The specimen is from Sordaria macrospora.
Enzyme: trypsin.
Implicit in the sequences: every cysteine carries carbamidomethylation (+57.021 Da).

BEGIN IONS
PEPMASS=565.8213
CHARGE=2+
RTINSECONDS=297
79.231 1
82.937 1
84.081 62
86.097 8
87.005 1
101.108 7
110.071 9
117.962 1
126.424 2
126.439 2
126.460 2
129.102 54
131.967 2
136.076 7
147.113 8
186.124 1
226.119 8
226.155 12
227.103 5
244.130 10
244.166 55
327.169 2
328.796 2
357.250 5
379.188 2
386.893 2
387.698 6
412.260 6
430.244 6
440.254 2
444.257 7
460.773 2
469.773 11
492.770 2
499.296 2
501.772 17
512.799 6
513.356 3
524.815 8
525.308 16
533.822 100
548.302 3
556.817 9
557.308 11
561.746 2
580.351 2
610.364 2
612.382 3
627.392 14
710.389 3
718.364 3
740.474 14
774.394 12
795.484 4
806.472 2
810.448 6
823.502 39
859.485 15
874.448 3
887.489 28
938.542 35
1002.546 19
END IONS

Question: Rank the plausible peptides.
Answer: KDM[Oxidation]LNRIPK
Posterior probability: 99%
Not ruled out: none in contention

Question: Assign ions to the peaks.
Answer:
147.113  y1
244.166  y2
357.250  y3
513.356  y4
627.392  y5
740.474  y6
444.257  y7++
1002.546  y8
501.772  y8++
244.130  b2
774.394  b6
387.698  b6++
887.489  b7
492.770  b8++
129.102  y1-H2O
226.155  y2-H2O
610.364  y5-NH3
412.260  y7-CH4SO++
938.542  y8-CH4SO
469.773  y8-CH4SO++
226.119  b2-H2O
227.103  b2-NH3
327.169  b3-CH4SO
440.254  b4-CH4SO
379.188  b6-NH3++
101.108  a1
859.485  a7
533.822  parent-CH4SO++
556.817  parent-H2O++
557.308  parent-NH3++
84.081  K-NH3 immonium
86.097  L/I immonium